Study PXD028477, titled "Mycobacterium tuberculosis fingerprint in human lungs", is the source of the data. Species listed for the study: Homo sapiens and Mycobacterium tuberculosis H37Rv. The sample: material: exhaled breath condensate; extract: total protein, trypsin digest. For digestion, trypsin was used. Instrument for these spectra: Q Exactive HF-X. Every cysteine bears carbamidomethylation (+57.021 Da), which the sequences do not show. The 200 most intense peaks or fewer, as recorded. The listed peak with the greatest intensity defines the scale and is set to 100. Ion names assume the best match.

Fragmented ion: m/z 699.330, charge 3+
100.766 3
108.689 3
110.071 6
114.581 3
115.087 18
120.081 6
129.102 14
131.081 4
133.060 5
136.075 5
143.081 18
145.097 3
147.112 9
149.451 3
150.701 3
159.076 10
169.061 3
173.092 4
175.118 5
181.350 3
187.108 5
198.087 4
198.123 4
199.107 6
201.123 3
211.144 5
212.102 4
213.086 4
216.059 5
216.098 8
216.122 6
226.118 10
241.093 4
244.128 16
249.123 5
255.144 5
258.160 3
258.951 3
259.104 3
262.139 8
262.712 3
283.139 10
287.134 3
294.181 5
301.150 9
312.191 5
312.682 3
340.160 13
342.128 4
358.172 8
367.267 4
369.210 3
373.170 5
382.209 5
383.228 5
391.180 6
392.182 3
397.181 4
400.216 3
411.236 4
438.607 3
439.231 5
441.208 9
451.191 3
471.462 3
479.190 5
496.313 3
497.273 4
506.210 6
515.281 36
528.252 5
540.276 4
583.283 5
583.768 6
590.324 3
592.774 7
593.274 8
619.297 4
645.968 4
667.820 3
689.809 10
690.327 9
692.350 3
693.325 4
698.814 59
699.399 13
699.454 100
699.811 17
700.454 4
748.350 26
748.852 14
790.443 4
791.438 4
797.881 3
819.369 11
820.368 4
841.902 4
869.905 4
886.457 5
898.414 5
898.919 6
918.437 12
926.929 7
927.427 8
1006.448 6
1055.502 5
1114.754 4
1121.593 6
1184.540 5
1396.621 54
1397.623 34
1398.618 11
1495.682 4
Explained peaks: 147.112 [y1+ +K], 262.139 [y2+ +D], 391.180 [y3+ +E], 506.210 [y4+ +D], 619.297 [y5+ +L], 690.327 [y6+ +A], 819.369 [y7+ +E], 918.437 [y8+ +V], 1055.502 [y9+ +H], 528.252 [y9++], 1184.540 [y10+ +E], 592.774 [y10++], 1396.621 [y12+ +PD], 1495.682 [y13+ +V], 748.350 [y13++], 797.881 [y14++ +V], 869.905 [y16++ +GS], 898.414 [y17++ +G], 926.929 [y18++ +G], 143.081 [b2+ +AA], 244.128 [b3+ +T], 301.150 [b4+ +G], 358.172 [b5+ +G], 129.102 [y1-H2O+], 373.170 [y3-H2O+], 583.768 [y10-H2O++], 689.809 [y12-H2O++], 226.118 [b3-H2O+], 283.139 [b4-H2O+], 340.160 [b5-H2O+], 397.181 [b6-H2O+], 583.283 [b8-H2O+], 115.087 [a2+], 693.325 [precursor-H2O+++], 131.081 [internal-TG-CO], 145.097 [internal-AT-CO], 159.076 [internal-TG], 173.092 [internal-AT], 187.108 [internal-SV], 198.087 [internal-TGG-H2O], 213.086 [internal-PD], 216.098 [internal-TGG], 259.104 [internal-GGGS], 287.134 [internal-ATGG], 342.128 [internal-PDE], 383.228 [internal-SVVP], 479.190 [internal-PDEH], 110.071 [imm. H], 392.182 [y3+ isotope], 593.274 [y10++ isotope], 748.852 [y13++ isotope], 820.368 [y7+ isotope], 898.919 [y17++ isotope], 927.427 [y18++ isotope], 1397.623 [y12+ isotope], 1398.618 [y12+ 2nd isotope]
Candidate: AATGGGSVVPDEHVEALDEDK (confidence 0.99)
Molecular formula: C87H138N24O36 | Species: Mycobacterium tuberculosis | Order not fixed by the main ion series: G6-S7, P10-D11